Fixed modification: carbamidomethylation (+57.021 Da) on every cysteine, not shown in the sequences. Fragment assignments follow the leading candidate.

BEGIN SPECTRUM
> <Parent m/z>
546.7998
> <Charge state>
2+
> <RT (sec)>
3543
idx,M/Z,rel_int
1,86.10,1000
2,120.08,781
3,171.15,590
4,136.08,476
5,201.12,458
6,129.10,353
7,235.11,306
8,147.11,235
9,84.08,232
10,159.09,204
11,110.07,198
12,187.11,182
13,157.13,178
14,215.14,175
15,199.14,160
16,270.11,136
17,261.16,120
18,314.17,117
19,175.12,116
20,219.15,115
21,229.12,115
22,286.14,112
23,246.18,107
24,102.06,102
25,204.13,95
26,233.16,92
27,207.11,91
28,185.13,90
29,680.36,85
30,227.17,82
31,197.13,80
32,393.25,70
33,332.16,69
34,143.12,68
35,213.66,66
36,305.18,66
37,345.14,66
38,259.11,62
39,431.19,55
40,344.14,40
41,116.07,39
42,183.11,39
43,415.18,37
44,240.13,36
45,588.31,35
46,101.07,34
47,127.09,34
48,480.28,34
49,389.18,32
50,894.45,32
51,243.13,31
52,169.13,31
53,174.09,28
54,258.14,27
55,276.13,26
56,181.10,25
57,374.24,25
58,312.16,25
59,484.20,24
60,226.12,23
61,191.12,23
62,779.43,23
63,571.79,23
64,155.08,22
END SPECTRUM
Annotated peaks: F immonium 120.08, a2 171.15, y1-H2O 129.10, y1 147.11, K-NH3 immonium 84.08, b2 199.14, b3 314.17, internal-DVA 286.14, y2 246.18, E immonium 102.06, y6 680.36, y3 393.25, internal-DVAE 415.18, y4 480.28, y8 894.45, y7 779.43
First choice: VVDVAESFVK
Estimated confidence: 99%
PTMs: none
Monoisotopic mass: 1091.5863 Da
Error: -1.1 ppm
Protein: Silent chromatin protein ESC1 (ESC1, Q03661)
Position in protein: 1160-1169
Neutral mass: 1091.585 Da

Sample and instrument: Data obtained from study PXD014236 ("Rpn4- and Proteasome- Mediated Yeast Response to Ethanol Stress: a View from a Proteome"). Sample organism: Saccharomyces cerevisiae. Conditions of this sample: medium: YPD. Proteins were proteolysed with trypsin. Which instrument? Q Exactive HF.